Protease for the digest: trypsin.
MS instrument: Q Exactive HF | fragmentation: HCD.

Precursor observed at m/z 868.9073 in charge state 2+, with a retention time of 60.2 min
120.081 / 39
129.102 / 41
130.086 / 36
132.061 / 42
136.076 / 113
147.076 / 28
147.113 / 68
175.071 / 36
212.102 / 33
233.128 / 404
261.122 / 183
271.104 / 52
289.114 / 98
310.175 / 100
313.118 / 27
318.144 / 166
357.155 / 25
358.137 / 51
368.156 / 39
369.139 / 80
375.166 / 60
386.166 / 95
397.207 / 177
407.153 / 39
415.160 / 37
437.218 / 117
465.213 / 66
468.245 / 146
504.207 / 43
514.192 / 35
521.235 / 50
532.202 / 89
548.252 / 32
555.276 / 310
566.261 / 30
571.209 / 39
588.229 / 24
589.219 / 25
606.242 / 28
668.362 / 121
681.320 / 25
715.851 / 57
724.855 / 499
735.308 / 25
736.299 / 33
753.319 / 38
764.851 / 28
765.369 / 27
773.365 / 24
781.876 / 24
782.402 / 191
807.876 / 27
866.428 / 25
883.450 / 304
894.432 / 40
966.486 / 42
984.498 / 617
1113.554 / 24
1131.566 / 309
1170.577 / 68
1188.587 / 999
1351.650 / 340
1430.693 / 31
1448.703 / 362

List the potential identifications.
SSNPYGFTTNLSASYK
Estimated confidence: 0.99
Other candidates: none close

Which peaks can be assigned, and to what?
| m/z | ion |
|---|---|
| 120.081 | imm F |
| 129.102 | y1-H2O |
| 130.086 | y1-NH3 |
| 136.076 | imm Y |
| 147.076 | a2 |
| 147.113 | y1 |
| 175.071 | b2 |
| 212.102 | int NP |
| 233.128 | int PY-CO |
| 261.122 | int PY |
| 271.104 | b3-H2O |
| 289.114 | b3 |
| 310.175 | y2 |
| 318.144 | int PYG |
| 368.156 | b4-H2O |
| 369.139 | b4-NH3 |
| 375.166 | int NPY |
| 386.166 | b4 |
| 397.207 | y3 |
| 465.213 | int PYGF |
| 468.245 | y4 |
| 532.202 | b5-NH3 |
| 555.276 | y5 |
| 566.261 | int PYGFT |
| 589.219 | b6-NH3 |
| 668.362 | y6 |
| 715.851 | y13-H2O(2+) |
| 724.855 | y13(2+) |
| 735.308 | b7-H2O |
| 736.299 | b7-NH3 |
| 753.319 | b7 |
| 765.369 | y7-NH3 |
| 773.365 | y14-NH3(2+) |
| 781.876 | y14(2+) |
| 782.402 | y7 |
| 866.428 | y8-NH3 |
| 883.450 | y8 |
| 966.486 | y9-H2O |
| 984.498 | y9 |
| 1113.554 | y10-H2O |
| 1131.566 | y10 |
| 1170.577 | y11-H2O |
| 1188.587 | y11 |
| 1351.650 | y12 |
| 1430.693 | y13-H2O |
| 1448.703 | y13 |

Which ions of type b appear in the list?
b2, b3, b4 and b7.